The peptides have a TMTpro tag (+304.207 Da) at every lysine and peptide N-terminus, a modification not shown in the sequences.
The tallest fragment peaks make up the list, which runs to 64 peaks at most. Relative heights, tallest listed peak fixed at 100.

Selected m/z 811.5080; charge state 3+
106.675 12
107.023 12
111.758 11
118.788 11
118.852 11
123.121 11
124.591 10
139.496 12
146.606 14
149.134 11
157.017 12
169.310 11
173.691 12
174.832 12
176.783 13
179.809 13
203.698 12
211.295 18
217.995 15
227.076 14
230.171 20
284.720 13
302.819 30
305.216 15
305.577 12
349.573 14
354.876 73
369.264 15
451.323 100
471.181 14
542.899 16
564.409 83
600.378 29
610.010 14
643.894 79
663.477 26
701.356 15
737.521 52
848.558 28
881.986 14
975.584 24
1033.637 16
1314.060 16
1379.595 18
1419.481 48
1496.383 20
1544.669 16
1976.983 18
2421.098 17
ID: KPFAFSLGQGQVIK
Confidence: 0.99
Next best: none found
Modifications: only the fixed ones; Elemental formula: C96[13C]21H189N21[15N]6O27; Precursor error: +10.2 ppm; Observed mass: 2431.502 Da; Order not fixed by the main ion series: P2-F5, G8-Q9, G10-Q11
Peak labels:
cleaved tag	305.216
b1++	369.264
y1	451.323
y2	564.409
b5++	600.378
b6++	643.894
y3	663.477
b1	737.521
y5	848.558
y7	1033.637

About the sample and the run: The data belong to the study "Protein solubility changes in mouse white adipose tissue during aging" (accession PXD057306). Organism of origin: Mus musculus. Conditions of this sample: run type: fraction series; material: white adipose tissue; fraction: basic pH reverse phase fraction 19. Digestion protease: trypsin. Peptides were fragmented with HCD and the spectra were recorded on Q Exactive HF.